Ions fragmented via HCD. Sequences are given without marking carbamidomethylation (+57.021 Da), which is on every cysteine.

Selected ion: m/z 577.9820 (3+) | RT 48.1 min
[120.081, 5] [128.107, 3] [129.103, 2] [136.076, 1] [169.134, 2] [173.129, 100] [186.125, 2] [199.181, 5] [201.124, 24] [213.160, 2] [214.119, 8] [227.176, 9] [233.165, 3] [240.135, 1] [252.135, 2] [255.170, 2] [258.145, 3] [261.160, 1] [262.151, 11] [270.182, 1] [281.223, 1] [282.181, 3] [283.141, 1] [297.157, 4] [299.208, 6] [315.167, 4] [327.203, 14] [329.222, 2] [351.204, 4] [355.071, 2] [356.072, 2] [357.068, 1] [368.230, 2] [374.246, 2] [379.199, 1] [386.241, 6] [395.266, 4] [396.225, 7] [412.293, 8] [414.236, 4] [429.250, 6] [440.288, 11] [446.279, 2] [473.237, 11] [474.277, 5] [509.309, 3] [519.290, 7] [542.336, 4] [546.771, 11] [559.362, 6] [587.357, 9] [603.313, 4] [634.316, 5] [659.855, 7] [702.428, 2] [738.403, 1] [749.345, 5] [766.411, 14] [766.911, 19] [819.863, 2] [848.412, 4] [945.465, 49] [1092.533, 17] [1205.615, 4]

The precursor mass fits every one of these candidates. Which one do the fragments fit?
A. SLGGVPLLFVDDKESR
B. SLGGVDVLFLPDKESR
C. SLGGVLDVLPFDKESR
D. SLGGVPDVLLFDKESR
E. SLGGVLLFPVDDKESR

E, namely SLGGVLLFPVDDKESR. Series b and y, matched ions: 11 for A, 9 for B, 11 for C, 9 for D and 17 for E.

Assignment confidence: 0.99
Annotation:
* 262.151 = y2
* 519.290 = y4
* 634.316 = y5
* 749.345 = y6
* 848.412 = y7
* 945.465 = y8
* 473.237 = y8++
* 1092.533 = y9
* 546.771 = y9++
* 1205.615 = y10
* 603.313 = y10++
* 659.855 = y11++
* 766.411 = y14++
* 201.124 = b2
* 258.145 = b3
* 315.167 = b4
* 414.236 = b5
* 240.135 = b3-H2O
* 297.157 = b4-H2O
* 396.225 = b5-H2O
* 509.309 = b6-H2O
* 173.129 = a2
* 386.241 = a5
* 199.181 = LL-CO internal
* 213.160 = VL internal
* 214.119 = GGV internal
* 227.176 = LL internal
* 233.165 = LF-CO internal
* 261.160 = LF internal
* 270.182 = GVL internal
* 327.203 = LGGV internal
* 374.246 = LLF internal
* 120.081 = Imm-F
* 766.911 = y14++ isotope